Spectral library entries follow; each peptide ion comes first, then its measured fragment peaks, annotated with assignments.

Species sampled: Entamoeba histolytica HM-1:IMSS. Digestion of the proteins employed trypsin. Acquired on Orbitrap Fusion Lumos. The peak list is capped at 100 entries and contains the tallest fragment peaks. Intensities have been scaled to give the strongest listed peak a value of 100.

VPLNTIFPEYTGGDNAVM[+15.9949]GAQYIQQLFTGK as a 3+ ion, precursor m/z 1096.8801
227.103:9.94 "internal-PE"
230.078:6.96 "internal-DN"
242.150:8.58 "internal-IQ"
244.213:13.21
247.111:8.32 "internal-VM[+15.9949]"
257.124:16.41 "internal-QQ"
276.102:15.03 "internal-M[+15.9949]GA"
300.204:5.85
304.133:9.49 "internal-VM[+15.9949]G"
305.182:76.81 "y_3"
310.214:6.66 "b_3"
325.187:30.54 "internal-PLN"
329.183:6.27 "internal-LNT"
331.126:9.59 "internal-TGGD"
344.120:8.31 "internal-GGDN"
353.183:10.58
370.208:12.97 "internal-IQQ"
404.161:18.14 "internal-M[+15.9949]GAQ"
405.215:7.15 "internal-QYI"
408.224:23.80
415.158:11.71
424.255:14.94 "b_4"
426.234:23.32 "internal-PLNT"
434.242:6.18 "y_4-H2O"
445.169:9.29
452.251:80.75 "y_4"
469.206:7.44
503.226:8.02
507.293:9.61 "b_5-H2O"
511.325:8.26
516.205:8.08
521.309:18.11
525.304:18.62 "b_5"
533.270:12.98 "internal-QYIQ"
539.318:24.69 "internal-PLNTI"
565.335:36.53 "y_5"
567.226:6.91
604.330:5.83 "y_10-H2O²⁺"
610.392:16.54 "a_6"
620.377:21.36 "b_6-H2O"
621.370:9.44
638.388:52.98 "b_6"
668.376:11.35
669.366:10.39
675.383:6.24 "y_6-H2O"
676.366:14.08 "y_6-NH3"
679.272:6.87
686.388:36.10 "internal-PLNTIF"
693.393:36.29 "y_6"
720.283:15.37
751.384:6.80
757.465:14.85 "a_7"
767.446:18.22 "b_7-H2O"
768.433:21.11 "b_7-NH3"
785.456:92.00 "b_7"
800.893:6.40
803.438:9.16 "y_7-H2O"
804.425:23.91 "y_7-NH3"
817.307:6.49
821.451:60.64 "y_7"
834.326:17.71
836.406:15.30
845.409:100.00
867.360:7.26
888.350:7.25
902.479:6.36
905.364:42.10
934.535:50.00 "y_8"
959.418:6.27
981.393:10.49
987.417:7.49
1004.427:13.84
1011.550:32.72 "b_9"
1052.428:22.83
1098.600:30.83
1151.480:10.35
1157.596:6.38 "b_10-NH3"
1174.615:24.58 "b_10"
1208.638:17.91 "y_10-NH3"
1225.659:44.22 "y_10"
1257.650:9.81 "b_11-H2O"
1275.663:14.65 "b_11"
1296.699:19.19 "y_11"
1336.693:7.02 "y_12-NH3"
1353.715:77.98 "y_12"
1389.708:6.15 "b_13"
1407.592:6.13
1436.756:30.12 "y_13-CH4SO"
1483.736:8.68 "y_13-NH3"
1490.325:6.30
1500.751:57.60 "y_13"
1504.735:13.78 "b_14"
1535.834:12.52
1599.821:17.47 "y_14"
1618.795:6.98
1671.834:6.83
1672.812:7.63
1689.815:13.16 "b_16"
1788.879:7.74 "b_17"
1789.884:12.28 "b_17 iso1"
ID confidence: high

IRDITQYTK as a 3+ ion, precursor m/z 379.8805
120.081:39.31
129.066:4.46
129.102:100.00 "y_1-H2O"
130.065:5.00
130.080:5.83
130.086:56.64 "y_1-NH3"
136.076:40.48 "imm. Y"
138.066:4.78
147.113:56.59 "y_1"
157.097:6.74
157.109:7.65
159.092:9.69
169.134:7.91
170.060:9.03
175.108:22.39
175.119:24.38
185.055:4.55
185.165:4.58
192.625:8.07
197.129:15.93
201.123:13.10
203.103:9.52
211.145:4.88
212.067:7.94
212.104:5.05
213.051:6.49
221.144:12.74
226.156:11.01
230.077:16.00
230.151:5.46 "y_2-H2O"
232.635:8.99
235.658:26.66
237.135:6.01
241.640:12.77
244.213:32.81
246.182:6.28
248.161:21.98 "y_2"
250.137:5.05
250.645:4.48
251.151:7.96
253.166:5.19 "b_2-NH3"
257.140:9.06
260.197:9.89
264.135:5.69
270.193:7.60 "b_2"
271.176:5.95
277.118:8.75
277.176:7.21
285.135:10.41
286.152:11.45
289.162:10.44
290.650:5.46
299.110:12.77
300.181:6.06 "b_5²⁺"
300.204:8.81
312.662:4.56
313.235:6.48
328.165:4.32
329.201:7.31
335.226:6.24
338.661:6.37
348.705:7.59
357.224:12.00 "a_3"
362.209:4.66
371.211:4.32
383.239:5.40
385.220:50.29 "b_3"
385.250:5.90
387.198:15.12
388.231:7.40
397.294:4.75
402.247:6.01
405.221:7.24
411.223:15.20 "y_3"
415.194:84.28
432.219:4.61
468.256:8.15
468.750:4.89
470.308:14.17 "a_4"
474.303:23.89
498.303:24.04 "b_4"
500.284:10.46
511.264:4.63
512.264:5.08
517.343:4.57
521.271:8.66 "y_4-H2O"
522.254:17.35 "y_4-NH3"
528.278:26.76
539.283:7.81 "y_4"
571.320:9.80
574.320:8.12
578.324:6.70
581.342:11.59 "b_5-H2O"
590.325:4.43
599.352:7.34 "b_5"
621.372:41.82
626.279:4.93
643.304:46.97
711.450:48.44
740.323:4.57
ID confidence: high

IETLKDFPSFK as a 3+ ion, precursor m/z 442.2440
140.071:4.75
143.118:5.35
147.113:43.43 "y_1"
149.045:3.40
158.092:5.80
171.113:4.29
171.149:54.20
175.119:34.86
185.092:9.53
185.165:3.15
186.124:3.08
187.144:45.29
197.129:6.01
199.108:3.16
199.144:15.80
199.180:6.76
201.123:28.52
203.102:7.29
213.087:11.97
215.139:54.05 "a_2"
216.098:5.83
221.084:9.23
226.119:3.95
227.103:3.67
227.175:3.99
228.135:3.17
229.119:7.91
231.098:10.11
233.165:5.48
235.108:3.47
239.095:11.51
239.637:9.23 "y_4²⁺"
242.186:6.04
243.134:22.08 "b_2"
244.130:3.45
244.213:17.80
273.120:4.95
276.170:3.80 "y_2-H2O"
280.166:3.34
290.146:6.93
294.181:22.60 "y_2"
300.203:6.01
314.150:4.61 "internal-FPS-H2O"
314.171:11.65
326.171:8.52 "b_3-H2O"
329.181:6.42
332.160:4.25 "internal-FPS"
341.146:10.16
344.181:6.35 "b_3"
345.224:9.77
357.214:3.69
363.203:3.96 "y_3-H2O"
381.213:15.01 "y_3"
386.205:3.48
391.198:6.23 "internal-KDF"
403.230:44.34
426.218:8.98 "y_7-NH3²⁺"
434.732:21.78 "y_7²⁺"
454.230:3.40
458.262:4.75 "internal-TLKD"
458.309:18.68
460.255:8.04 "y_4-H2O"
469.242:4.02
478.266:52.20 "y_4"
491.273:9.19 "y_8²⁺"
502.147:3.54
514.335:4.22
516.314:44.58
537.304:5.63
541.797:16.06 "y_9²⁺"
549.320:3.87
551.284:3.37
569.293:9.38
571.392:23.23
575.280:5.46
577.336:3.23
582.324:3.49
583.311:5.26
587.302:5.48
588.308:11.65
597.314:23.84 "y_10-H2O²⁺"
606.318:15.88 "y_10²⁺"
625.334:28.32 "y_5"
629.398:3.86
652.330:3.36
680.325:7.70
686.419:100.00
697.351:16.14
706.375:4.25
714.452:3.28
716.361:7.78
722.351:6.26 "y_6-H2O"
734.369:6.11
740.360:45.68 "y_6"
785.489:21.51
810.431:6.65
850.442:4.19 "y_7-H2O"
868.455:40.04 "y_7"
900.443:4.28
981.537:10.49 "y_8"
ID confidence: high

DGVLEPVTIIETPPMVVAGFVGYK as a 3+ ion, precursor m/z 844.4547
175.119:8.62
185.165:16.03 "internal-VL-CO"
197.129:11.74 "internal-PV"
201.105:5.66
201.123:10.25 "internal-VT"
213.160:19.02 "internal-VL"
215.139:16.37 "internal-TI"
228.134:7.04 "internal-VAG"
229.118:5.94
233.166:11.02
243.134:18.31 "internal-LE"
244.130:16.49 "a_3"
244.213:32.03
272.124:57.08 "b_3"
280.165:10.34 "internal-PVT-H2O"
285.222:5.55
293.428:5.66
298.176:16.05 "internal-PVT"
300.203:12.10
310.176:6.63 "y_2"
316.305:5.60
326.153:7.40 "internal-PPM"
355.162:8.76
358.162:7.92
367.198:16.09 "y_3"
383.268:6.92
385.208:10.78 "b_4"
393.219:5.84
393.250:12.54
409.209:7.20
411.261:19.48 "internal-PVTI"
425.222:15.60 "internal-PPMV"
486.257:8.07 "a_5"
501.281:7.03
509.274:6.58
509.562:5.58
514.251:10.97 "b_5"
522.295:8.03
524.343:9.28 "internal-PVTII"
540.305:8.88
560.798:5.43
584.313:13.20 "y_11²⁺"
587.085:5.70
613.338:6.83 "y_5"
632.841:100.00 "y_12²⁺"
635.375:8.86
653.386:19.64 "internal-PVTIIE"
670.354:21.24 "y_6"
677.662:5.98
710.372:14.32 "b_7"
732.392:5.88
736.424:10.47
741.398:28.76 "y_7"
754.434:12.10
793.411:6.45 "b_8-H2O"
796.394:11.08
808.886:6.85
811.424:7.17 "b_8"
812.492:20.96
839.509:7.14
840.458:21.28 "y_8"
862.270:5.92
906.499:8.48 "b_9-H2O"
924.495:8.64 "b_9"
939.523:20.96 "y_9"
976.484:6.63
981.977:7.07
1054.560:6.78
1167.623:46.61 "y_11"
1191.520:8.36
1264.674:57.76 "y_12"
1365.729:14.61 "y_13"
1430.110:6.54
2504.680:7.26
ID confidence: high

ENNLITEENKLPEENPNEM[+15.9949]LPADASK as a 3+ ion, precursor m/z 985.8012
208.071:5.76
212.103:9.92 "internal-NP"
226.082:22.11 "b_2-H2O"
226.119:7.84
227.103:16.38 "internal-PE"
228.135:5.88 "internal-NL"
229.093:9.25 "internal-NN"
231.098:5.14 "internal-TE"
234.145:14.27 "y_2"
243.146:9.69 "internal-NK"
244.093:50.73 "b_2"
284.124:9.79 "internal-PAD"
295.104:5.71
305.182:25.76 "y_3"
312.130:5.94
323.099:11.90
340.125:63.77 "b_3-H2O"
341.109:11.27 "b_3-NH3"
342.177:7.73 "internal-NNL"
355.161:8.03 "internal-PADA"
356.145:13.39 "internal-PEE"
358.136:68.36 "b_3"
370.173:4.62
372.188:4.47 "internal-ENK"
408.188:6.40
409.169:4.37
420.209:11.57 "y_4"
425.214:25.66
426.200:8.98
442.193:8.40 "internal-PADAS"
443.226:21.98 "a_4"
453.210:27.98 "b_4-H2O"
454.188:6.00 "b_4-NH3"
470.189:16.13 "internal-PEEN"
471.221:43.38 "b_4"
474.183:6.23 "internal-TEEN"
485.273:6.22 "internal-ENKL"
488.181:7.94 "internal-PNEM[+15.9949]"
521.273:5.78
539.281:7.04
556.309:5.15 "a_5"
562.782:5.09 "y_11-CH4SO²⁺"
566.294:7.42 "b_5-H2O"
567.283:6.36 "b_5-NH3"
570.287:6.27 "y_6-H2O"
584.309:10.92 "b_5"
585.252:7.03
585.774:4.19 "y_11-H2O²⁺"
586.267:5.38 "y_11-NH3²⁺"
588.299:100.00 "y_6"
594.782:37.38 "y_11²⁺"
596.299:6.19
601.265:7.51 "internal-PNEM[+15.9949]L"
602.277:15.05
614.316:5.01
697.352:12.41
698.343:9.19
701.382:19.04 "y_7"
711.363:4.45
715.362:40.62
784.422:6.67 "y_8-CH4SO"
797.373:4.13 "b_7-NH3"
810.434:4.56
828.446:22.38
829.365:9.22 "y_15²⁺"
848.418:14.84 "y_8"
913.459:5.69 "y_9-CH4SO"
954.458:4.27
959.451:6.43 "y_9-H2O"
977.457:13.01 "y_9"
987.562:13.76
1007.483:4.32
1027.500:4.06 "y_10-CH4SO"
1070.461:7.40
1071.483:6.30
1091.504:9.51 "y_10"
1124.559:19.52 "y_11-CH4SO"
1154.549:5.41 "y_21-CH4SO²⁺"
1167.520:4.69
1170.540:4.45 "y_11-H2O"
1178.046:4.26 "y_21-NH3²⁺"
1184.547:10.19 "b_20²⁺"
1186.553:15.22 "y_21²⁺"
1188.556:48.93 "y_11"
1211.603:4.57
1238.603:4.34 "y_12-CH4SO"
1243.093:8.36 "y_22²⁺"
1263.639:6.82
1280.645:14.31 "b_11-H2O"
1281.642:14.83 "b_11-NH3"
1298.655:24.89 "b_11"
1302.594:10.05 "y_12"
1431.641:6.49 "y_13"
1593.737:19.52 "y_15-CH4SO"
1639.732:4.66 "y_15-H2O"
1640.715:9.81 "y_15-NH3"
1657.737:50.73 "y_15"
1750.828:4.54 "b_15-NH3"
1767.837:9.14 "b_15"
1770.829:6.97 "y_16"
ID confidence: high

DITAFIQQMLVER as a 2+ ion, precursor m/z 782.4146
155.081:2.87 "internal-TA-H2O"
156.102:1.88
173.092:16.43 "internal-TA"
175.119:27.51 "y_1"
183.113:1.61
191.118:3.90 "internal-AF-CO"
197.128:1.85 "internal-IT-H2O"
201.123:96.83 "a_2"
207.113:3.34
215.139:2.94 "internal-IT"
219.113:5.66 "internal-AF"
225.124:1.51
229.118:47.27 "b_2"
233.165:9.84 "internal-FI-CO"
240.097:1.43
241.155:1.26
242.150:3.63 "internal-IQ"
244.213:2.97
257.124:3.05 "internal-QQ"
261.160:3.97 "internal-FI"
268.166:2.29
270.146:1.22
275.139:3.93
284.160:3.38
285.145:1.83
286.140:2.93
287.135:2.32 "y_2-NH3"
288.118:1.57
292.166:1.51
294.145:2.05
296.160:5.84
302.151:2.10 "internal-TAF-H2O"
302.171:2.60 "a_3"
303.170:2.49
304.138:1.47
304.161:20.17 "y_2"
312.155:57.37 "b_3-H2O"
320.160:18.49 "internal-TAF"
330.166:30.64 "b_3"
334.140:1.33
355.197:3.80
357.176:3.45
370.208:3.00 "internal-IQQ"
371.138:2.46
373.210:1.52 "a_4"
376.187:2.72
383.192:57.42 "b_4-H2O"
386.204:2.05 "y_3-NH3"
388.164:1.97 "internal-QQM"
389.219:3.86 "internal-FIQ"
401.203:23.93 "b_4"
403.199:1.97
403.230:24.93 "y_3"
405.249:3.09
417.177:3.49
432.212:2.31
433.245:3.25 "internal-ITAF"
435.187:7.43
443.233:3.39 "y_7-H2O²⁺"
447.223:1.22
452.242:2.16 "y_7²⁺"
484.222:3.96
485.237:2.78
501.249:2.71 "internal-IQQM"
502.266:3.14
503.249:2.29
516.313:17.43 "y_4"
520.277:5.87 "a_5"
530.260:8.28 "b_5-H2O"
548.271:20.32 "b_5"
548.324:1.38
561.305:1.62
582.310:1.86 "y_9²⁺"
583.290:1.24
600.316:1.78
614.334:1.27
643.345:1.97 "b_6-H2O"
647.354:24.93 "y_5"
649.351:1.67
661.356:3.96 "b_6"
757.402:1.62 "y_6-H2O"
758.390:5.80 "y_6-NH3"
775.412:44.21 "y_6"
860.465:1.64
868.434:4.32
885.460:6.40 "y_7-H2O"
886.446:16.37 "y_7-NH3"
903.471:100.00 "y_7"
917.474:2.03 "b_8"
981.519:2.71
999.529:3.84 "y_8-NH3"
1016.554:90.09 "y_8"
1048.518:2.10 "b_9"
1146.597:5.43 "y_9-NH3"
1163.622:82.23 "y_9"
1217.631:1.40 "y_10-NH3"
1218.630:2.36
1234.660:33.79 "y_10"
1318.684:2.28 "y_11-NH3"
1335.708:25.98 "y_11"
ID confidence: high